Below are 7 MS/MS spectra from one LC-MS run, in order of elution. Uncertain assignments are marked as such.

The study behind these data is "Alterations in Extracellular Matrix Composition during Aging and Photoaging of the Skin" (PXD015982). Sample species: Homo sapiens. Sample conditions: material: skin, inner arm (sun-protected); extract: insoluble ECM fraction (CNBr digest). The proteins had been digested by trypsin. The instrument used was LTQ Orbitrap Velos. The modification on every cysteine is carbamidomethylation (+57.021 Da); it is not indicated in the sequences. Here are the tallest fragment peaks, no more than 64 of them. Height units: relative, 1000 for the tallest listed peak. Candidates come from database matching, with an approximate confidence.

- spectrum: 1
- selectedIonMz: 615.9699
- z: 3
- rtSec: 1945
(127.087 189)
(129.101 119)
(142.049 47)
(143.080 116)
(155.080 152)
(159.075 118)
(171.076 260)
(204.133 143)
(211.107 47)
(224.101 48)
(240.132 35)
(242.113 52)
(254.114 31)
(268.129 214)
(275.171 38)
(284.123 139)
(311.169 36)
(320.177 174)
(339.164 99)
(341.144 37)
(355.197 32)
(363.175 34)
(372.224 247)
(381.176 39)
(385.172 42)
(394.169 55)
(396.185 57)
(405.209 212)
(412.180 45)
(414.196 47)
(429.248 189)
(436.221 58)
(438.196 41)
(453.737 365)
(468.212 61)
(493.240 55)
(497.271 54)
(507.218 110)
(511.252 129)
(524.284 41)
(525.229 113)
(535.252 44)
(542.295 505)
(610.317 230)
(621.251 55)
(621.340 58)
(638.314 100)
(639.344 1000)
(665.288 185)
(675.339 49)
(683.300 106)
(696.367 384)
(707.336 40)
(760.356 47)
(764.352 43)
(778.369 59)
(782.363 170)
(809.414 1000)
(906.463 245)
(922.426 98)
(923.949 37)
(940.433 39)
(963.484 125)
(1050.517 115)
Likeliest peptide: TGP[Oxidation]P[Oxidation]GPSGISGPP[Oxidation]GPP[Oxidation]GPAGK, 65% or TGPP[Oxidation]GP[Oxidation]SGISGPP[Oxidation]GPP[Oxidation]GPAGK, 5% or none of these, 30%
Assignments (best match): 204.133 -> y2; 275.171 -> y3; 372.224 -> y4; 429.248 -> y5; 542.295 -> y6; 639.344 -> y7; 320.177 -> y7^2; 696.367 -> y8; 809.414 -> y9; 405.209 -> y9^2; 906.463 -> y10; 453.737 -> y10^2; 963.484 -> y11; 1050.517 -> y12; 159.075 -> b2; 385.172 -> b4; 683.300 -> b8; 940.433 -> b11; 129.101 -> y1-H2O; 355.197 -> y4-NH3; 254.114 -> b3-H2O; 665.288 -> b8-H2O; 778.369 -> b9-H2O; 922.426 -> b11-H2O; 127.087 -> GP-CO internal; 143.080 -> GP[Oxidation]-CO internal; 155.080 -> GP internal; 171.076 -> GP[Oxidation] internal; 211.107 -> PP[Oxidation] internal; 224.101 -> GPS-H2O internal; 242.113 -> GPS internal; 268.129 -> P[Oxidation]GP internal; 284.123 -> GP[Oxidation]P[Oxidation] internal; 339.164 -> P[Oxidation]GPA internal; 341.144 -> GP[Oxidation]P[Oxidation]G internal; 381.176 -> P[Oxidation]P[Oxidation]GP internal; 396.185 -> P[Oxidation]GPAG internal; 412.180 -> P[Oxidation]GPSG internal; 436.221 -> PP[Oxidation]GPA internal; 438.196 -> P[Oxidation]GPP[Oxidation]G internal; 468.212 -> P[Oxidation]P[Oxidation]GPS internal; 493.240 -> PP[Oxidation]GPAG internal; 525.229 -> P[Oxidation]P[Oxidation]GPSG internal; 535.252 -> PP[Oxidation]GPP[Oxidation]G internal

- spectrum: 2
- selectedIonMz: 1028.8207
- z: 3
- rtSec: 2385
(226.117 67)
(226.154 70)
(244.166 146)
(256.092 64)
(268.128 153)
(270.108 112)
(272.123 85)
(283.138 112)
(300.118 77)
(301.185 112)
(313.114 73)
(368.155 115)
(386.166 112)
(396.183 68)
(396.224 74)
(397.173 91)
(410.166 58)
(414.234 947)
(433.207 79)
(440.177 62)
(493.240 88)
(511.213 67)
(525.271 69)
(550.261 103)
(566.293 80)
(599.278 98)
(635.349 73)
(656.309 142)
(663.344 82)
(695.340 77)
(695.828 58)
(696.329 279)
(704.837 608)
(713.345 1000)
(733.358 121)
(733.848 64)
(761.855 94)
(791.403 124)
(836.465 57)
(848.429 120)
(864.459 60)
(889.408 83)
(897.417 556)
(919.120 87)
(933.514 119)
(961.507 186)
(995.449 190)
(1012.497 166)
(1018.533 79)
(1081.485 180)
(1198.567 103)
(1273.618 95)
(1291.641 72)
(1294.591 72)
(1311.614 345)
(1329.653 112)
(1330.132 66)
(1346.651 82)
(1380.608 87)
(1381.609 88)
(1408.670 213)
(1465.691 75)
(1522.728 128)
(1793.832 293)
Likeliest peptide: GDTGPP[Oxidation]GPQGLQGLP[Oxidation]GTGGPP[Oxidation]GENGKP[Oxidation]GEP[Oxidation]GPK, 30% or none of these, 70%
Assignments: 244.166 -> y2; 301.185 -> y3; 414.234 -> y4; 713.345 -> y7; 1012.497 -> y10; 1198.567 -> y12; 1311.614 -> y13; 656.309 -> y13^2; 1408.670 -> y14; 704.837 -> y14^2; 1465.691 -> y15; 733.358 -> y15^2; 1522.728 -> y16; 761.855 -> y16^2; 1793.832 -> y19; 897.417 -> y19^2; 1291.641 -> b14; 226.154 -> y2-H2O; 396.224 -> y4-H2O; 525.271 -> y5-H2O; 695.340 -> y7-H2O; 696.329 -> y7-NH3; 1294.591 -> y13-NH3; 695.828 -> y14-H2O^2; 256.092 -> b3-H2O; 313.114 -> b4-H2O; 410.166 -> b5-H2O; 1273.618 -> b14-H2O; 226.117 -> PQ internal; 268.128 -> GPP[Oxidation] internal; 272.123 -> P[Oxidation]GT internal; 283.138 -> GPQ internal; 300.118 -> P[Oxidation]GE internal; 386.166 -> P[Oxidation]GTGG internal; 397.173 -> PP[Oxidation]GE internal; 493.240 -> PP[Oxidation]GPQ internal; 511.213 -> PP[Oxidation]GEN internal; 550.261 -> PP[Oxidation]GPQG internal; 566.293 -> P[Oxidation]GPQGL internal; 599.278 -> P[Oxidation]GENGK internal

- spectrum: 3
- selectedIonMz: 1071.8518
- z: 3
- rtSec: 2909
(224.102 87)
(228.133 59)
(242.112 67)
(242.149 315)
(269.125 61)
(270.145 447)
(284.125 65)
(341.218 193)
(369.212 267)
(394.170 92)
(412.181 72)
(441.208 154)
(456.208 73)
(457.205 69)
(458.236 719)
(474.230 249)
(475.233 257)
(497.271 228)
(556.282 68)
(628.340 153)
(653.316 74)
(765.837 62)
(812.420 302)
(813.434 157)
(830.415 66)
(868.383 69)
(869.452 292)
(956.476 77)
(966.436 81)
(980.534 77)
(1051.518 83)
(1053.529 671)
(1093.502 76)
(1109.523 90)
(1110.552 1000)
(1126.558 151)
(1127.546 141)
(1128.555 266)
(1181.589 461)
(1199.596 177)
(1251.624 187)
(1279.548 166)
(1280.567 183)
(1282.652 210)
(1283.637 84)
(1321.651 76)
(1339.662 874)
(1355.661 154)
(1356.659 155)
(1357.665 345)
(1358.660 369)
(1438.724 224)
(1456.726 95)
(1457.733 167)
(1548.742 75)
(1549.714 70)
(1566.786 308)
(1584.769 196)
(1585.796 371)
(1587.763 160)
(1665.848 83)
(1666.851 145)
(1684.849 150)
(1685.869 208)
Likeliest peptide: GPSGP[Oxidation]P[Oxidation]GPDGNKGEP[Oxidation]GVVGAVGTAGPSGPSGLPGER, 35% or none of these, 65%
Assignments: 458.236 -> y4; 628.340 -> y6; 812.420 -> y8; 869.452 -> y9; 956.476 -> y10; 1053.529 -> y11; 1110.552 -> y12; 1181.589 -> y13; 1282.652 -> y14; 1339.662 -> y15; 1438.724 -> y16; 1566.786 -> y18; 1665.848 -> y19; 242.112 -> b3; 412.181 -> b5; 1093.502 -> b12; 1279.548 -> b14; 441.208 -> y4-NH3; 1321.651 -> y15-H2O; 224.102 -> b3-H2O; 394.170 -> b5-H2O; 765.837 -> b17-H2O^2; 228.133 -> VGA internal; 270.145 -> P[Oxidation]GV internal; 284.125 -> GP[Oxidation]P[Oxidation] internal; 369.212 -> P[Oxidation]GVV internal; 497.271 -> P[Oxidation]GVVGA internal; 1666.851 -> y19 isotope

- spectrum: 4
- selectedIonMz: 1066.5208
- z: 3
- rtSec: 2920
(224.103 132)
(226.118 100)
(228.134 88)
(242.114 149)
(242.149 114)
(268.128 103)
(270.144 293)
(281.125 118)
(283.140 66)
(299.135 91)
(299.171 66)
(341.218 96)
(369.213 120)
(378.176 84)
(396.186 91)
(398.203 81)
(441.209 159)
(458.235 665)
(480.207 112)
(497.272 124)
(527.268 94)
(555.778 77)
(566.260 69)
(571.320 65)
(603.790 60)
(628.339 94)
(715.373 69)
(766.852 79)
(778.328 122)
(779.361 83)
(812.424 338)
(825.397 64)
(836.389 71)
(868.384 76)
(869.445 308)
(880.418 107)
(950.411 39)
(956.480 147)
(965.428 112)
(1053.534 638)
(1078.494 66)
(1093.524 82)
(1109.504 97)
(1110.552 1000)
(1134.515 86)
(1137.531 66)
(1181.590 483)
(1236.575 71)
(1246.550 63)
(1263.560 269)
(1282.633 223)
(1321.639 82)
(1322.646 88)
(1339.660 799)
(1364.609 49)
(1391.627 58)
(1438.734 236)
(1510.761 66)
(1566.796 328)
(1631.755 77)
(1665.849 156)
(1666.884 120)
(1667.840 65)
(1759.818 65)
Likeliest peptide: GPSGPP[Oxidation]GPDGNKGEP[Oxidation]GVVGAVGTAGPSGPSGLPGER, 75% or none of these, 25%
Assignments: 458.235 -> y4; 571.320 -> y5; 628.339 -> y6; 715.373 -> y7; 812.424 -> y8; 869.445 -> y9; 956.480 -> y10; 1053.534 -> y11; 527.268 -> y11^2; 1110.552 -> y12; 555.778 -> y12^2; 1181.590 -> y13; 1282.633 -> y14; 1339.660 -> y15; 1438.734 -> y16; 1566.796 -> y18; 1665.849 -> y19; 242.114 -> b3; 299.135 -> b4; 396.186 -> b5; 566.260 -> b7; 778.328 -> b9; 1134.515 -> b13; 1263.560 -> b14; 766.852 -> b17^2; 1631.755 -> b18; 1759.818 -> b20; 880.418 -> b20^2; 441.209 -> y4-NH3; 398.203 -> y8-NH3^2; 1093.524 -> y12-NH3; 1321.639 -> y15-H2O; 1322.646 -> y15-NH3; 224.103 -> b3-H2O; 281.125 -> b4-H2O; 378.176 -> b5-H2O; 836.389 -> b19-NH3^2; 226.118 -> AGP internal; 228.134 -> VGA internal; 268.128 -> GPP[Oxidation] internal; 270.144 -> P[Oxidation]GV internal; 369.213 -> P[Oxidation]GVV internal; 480.207 -> PP[Oxidation]GPD internal; 497.272 -> P[Oxidation]GVVGA internal

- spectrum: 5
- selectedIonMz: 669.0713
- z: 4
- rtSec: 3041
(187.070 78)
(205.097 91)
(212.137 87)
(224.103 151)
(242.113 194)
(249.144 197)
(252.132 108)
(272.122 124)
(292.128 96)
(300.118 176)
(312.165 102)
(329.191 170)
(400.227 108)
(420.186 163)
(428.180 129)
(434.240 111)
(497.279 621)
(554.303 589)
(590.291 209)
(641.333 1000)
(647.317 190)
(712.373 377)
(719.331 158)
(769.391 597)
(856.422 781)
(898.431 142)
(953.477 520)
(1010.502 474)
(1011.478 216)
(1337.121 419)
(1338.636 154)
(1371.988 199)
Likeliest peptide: GFSGLQGPPGPPGSP[Oxidation]GEQGPSGASGPAGPR, 55% or GFSGLQGPPGPP[Oxidation]GSPGEQGPSGASGPAGPR, 10% or none of these, 35%
Assignments (best match): 329.191 -> y3; 400.227 -> y4; 497.279 -> y5; 249.144 -> y5^2; 554.303 -> y6; 641.333 -> y7; 712.373 -> y8; 769.391 -> y9; 856.422 -> y10; 953.477 -> y11; 1010.502 -> y12; 719.331 -> y16^2; 205.097 -> b2; 292.128 -> b3; 590.291 -> b6; 647.317 -> b7; 898.431 -> b10; 312.165 -> y3-NH3; 187.070 -> GE internal; 224.103 -> PGS-H2O internal; 242.113 -> PGS internal; 252.132 -> GPP internal; 300.118 -> P[Oxidation]GE internal

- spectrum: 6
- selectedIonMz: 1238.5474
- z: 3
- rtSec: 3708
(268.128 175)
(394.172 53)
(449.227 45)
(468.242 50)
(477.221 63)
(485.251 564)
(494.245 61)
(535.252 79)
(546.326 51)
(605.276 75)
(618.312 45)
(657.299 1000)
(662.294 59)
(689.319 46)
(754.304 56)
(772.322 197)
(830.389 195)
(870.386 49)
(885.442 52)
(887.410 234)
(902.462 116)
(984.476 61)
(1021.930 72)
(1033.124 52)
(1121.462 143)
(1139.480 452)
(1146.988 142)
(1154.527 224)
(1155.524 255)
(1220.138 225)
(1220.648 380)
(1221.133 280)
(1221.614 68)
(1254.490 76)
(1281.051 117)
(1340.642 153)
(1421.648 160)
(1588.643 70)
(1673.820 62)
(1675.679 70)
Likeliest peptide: GPQGHQGPAGPP[Oxidation]GPP[Oxidation]GP[Oxidation]PGPPGVSGGGYDFGYDGDFYR, 10% or GPQGHQGPAGPP[Oxidation]GP[Oxidation]PGPP[Oxidation]GPPGVSGGGYDFGYDGDFYR, 10% or GPQGHQGPAGPP[Oxidation]GP[Oxidation]PGPPGPP[Oxidation]GVSGGGYDFGYDGDFYR, 10% or none of these, 70%
Assignments (best match): 485.251 -> y3; 657.299 -> y5; 772.322 -> y6; 1139.480 -> y9; 1254.490 -> y10; 1588.643 -> y14; 1675.679 -> y15; 1146.988 -> y22^2; 477.221 -> b5; 605.276 -> b6; 662.294 -> b7; 830.389 -> b9; 887.410 -> b10; 984.476 -> b11; 1154.527 -> b13; 1421.648 -> b16; 754.304 -> y6-H2O; 1121.462 -> y9-H2O; 870.386 -> b10-NH3; 449.227 -> a5; 268.128 -> GPP[Oxidation] internal; 535.252 -> PP[Oxidation]GPP[Oxidation]G internal; 1155.524 -> b13 isotope

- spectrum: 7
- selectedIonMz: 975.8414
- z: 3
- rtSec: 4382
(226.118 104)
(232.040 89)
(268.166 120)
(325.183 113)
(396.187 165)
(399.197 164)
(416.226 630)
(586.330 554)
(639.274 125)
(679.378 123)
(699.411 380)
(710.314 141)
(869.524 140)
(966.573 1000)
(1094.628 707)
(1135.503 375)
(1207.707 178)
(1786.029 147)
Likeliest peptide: GPSGEAGTAGPP[Oxidation]GTP[Oxidation]GPQGLLGAPGILGLPGSR, 35% or none of these, 65%
Assignments: 416.226 -> y4; 586.330 -> y6; 699.411 -> y7; 869.524 -> y9; 966.573 -> y10; 1094.628 -> y12; 1207.707 -> y13; 399.197 -> y4-NH3; 639.274 -> b8-H2O; 710.314 -> b9-H2O; 1135.503 -> b14-H2O; 226.118 -> PQ internal; 268.166 -> PGI internal; 396.187 -> P[Oxidation]GPQ internal